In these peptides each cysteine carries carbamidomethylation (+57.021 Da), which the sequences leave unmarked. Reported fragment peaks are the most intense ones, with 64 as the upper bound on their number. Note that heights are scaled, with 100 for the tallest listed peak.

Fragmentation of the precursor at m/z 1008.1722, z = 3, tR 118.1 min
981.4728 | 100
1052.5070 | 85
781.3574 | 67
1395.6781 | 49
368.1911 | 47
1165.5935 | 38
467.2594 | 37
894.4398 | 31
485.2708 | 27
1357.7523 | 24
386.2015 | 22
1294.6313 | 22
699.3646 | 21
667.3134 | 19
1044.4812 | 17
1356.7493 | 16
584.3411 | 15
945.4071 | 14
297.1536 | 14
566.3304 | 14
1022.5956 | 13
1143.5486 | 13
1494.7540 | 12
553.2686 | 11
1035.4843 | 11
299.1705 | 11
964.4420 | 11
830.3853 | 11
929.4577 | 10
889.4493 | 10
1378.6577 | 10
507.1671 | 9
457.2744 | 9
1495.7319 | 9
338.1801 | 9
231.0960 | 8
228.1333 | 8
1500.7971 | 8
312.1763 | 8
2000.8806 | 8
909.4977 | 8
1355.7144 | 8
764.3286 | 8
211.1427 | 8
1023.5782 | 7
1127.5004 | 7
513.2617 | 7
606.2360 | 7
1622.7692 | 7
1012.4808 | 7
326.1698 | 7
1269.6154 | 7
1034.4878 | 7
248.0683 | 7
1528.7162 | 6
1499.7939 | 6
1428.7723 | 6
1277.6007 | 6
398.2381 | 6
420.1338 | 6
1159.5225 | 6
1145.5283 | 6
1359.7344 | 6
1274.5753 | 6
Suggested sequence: SVAGAVVDPLLSCMQVTELASLNNNTYR
Posterior probability: 0.99
Molecular formula: C128H212N36O44S2
Explained intensity: 76%
Bonds covered: 17 of 27
Protein match: NAD kinase (ppnK, A0ABM5M019)
Position in protein: 169-196
Observed mass: 3021.495 Da
Order not shown by the fragments: S1-A5, P9-L10, S12-Q15, N25-T26, Y27-R28
Peaks accounted for:
ion	m/z
y2	338.1801
y4	553.2686
y5	667.3134
y6	781.3574
y7	894.4398
y8	981.4728
y9	1052.5070
y10	1165.5935
y11	1294.6313
y12	1395.6781
y13	1494.7540
y22(2+)	1269.6154
b5	386.2015
b6	485.2708
b7	584.3411
b8	699.3646
b10	909.4977
b11	1022.5956
y6-17	764.3286
y8-17	964.4420
y9-18	1034.4878
y9-17	1035.4843
y11-17	1277.6007
y12-17	1378.6577
b4-18	297.1536
b5-18	368.1911
b6-18	467.2594
b7-18	566.3304
a6	457.2744
int. PL	211.1427
int. QV	228.1333
int. TE	231.0960
int. SC	248.0683
int. VAGA	299.1705
int. DPL	326.1698
int. CMQ	420.1338
int. SCMQ	507.1671

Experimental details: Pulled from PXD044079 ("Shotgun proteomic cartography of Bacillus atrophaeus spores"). Species of origin: Bacillus atrophaeus ATCC 9372. The enzyme used for digestion was trypsin. The peptides were measured on Q Exactive HF.